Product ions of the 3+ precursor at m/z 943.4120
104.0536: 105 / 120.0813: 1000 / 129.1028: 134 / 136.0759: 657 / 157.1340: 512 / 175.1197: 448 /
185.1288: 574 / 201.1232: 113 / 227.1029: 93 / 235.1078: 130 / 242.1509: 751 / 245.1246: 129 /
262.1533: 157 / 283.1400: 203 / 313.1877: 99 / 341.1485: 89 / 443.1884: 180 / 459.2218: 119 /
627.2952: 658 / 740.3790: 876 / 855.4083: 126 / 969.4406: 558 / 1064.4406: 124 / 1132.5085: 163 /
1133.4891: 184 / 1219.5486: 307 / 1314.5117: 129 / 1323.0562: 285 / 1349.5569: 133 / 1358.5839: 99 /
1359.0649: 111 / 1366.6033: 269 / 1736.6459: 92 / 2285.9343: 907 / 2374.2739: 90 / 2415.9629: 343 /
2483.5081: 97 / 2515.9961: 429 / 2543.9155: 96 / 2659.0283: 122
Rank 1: IAGATEGTTSFMGTDFSYNDISFMSR and a sodium ion in place of a proton (+21.982 Da), position not fixed by the fragments
P(correct): 0.90
Runners-up: none
Precursor neutral mass: 2827.214 Da
Peak labels:
  104.0536 immonium M
  120.0813 immonium F
  136.0759 immonium Y
  157.1340 a2
  175.1197 y1
  185.1288 b2
  201.1232 int. IS
  235.1078 int. SF
  242.1509 b3
  245.1246 y2-NH3
  262.1533 y2
  313.1877 b4
  627.2952 y5
  740.3790 y6
  855.4083 y7
  969.4406 y8
  1064.4406 y18^2+
  1132.5085 y9
  1219.5486 y10
  1366.6033 y11
  2285.9343 y20
  2515.9961 y22

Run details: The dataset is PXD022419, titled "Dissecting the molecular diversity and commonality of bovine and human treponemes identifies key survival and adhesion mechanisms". Conditions of this sample: material: cell pellet. Digestion was done with trypsin. Which instrument? Q Exactive.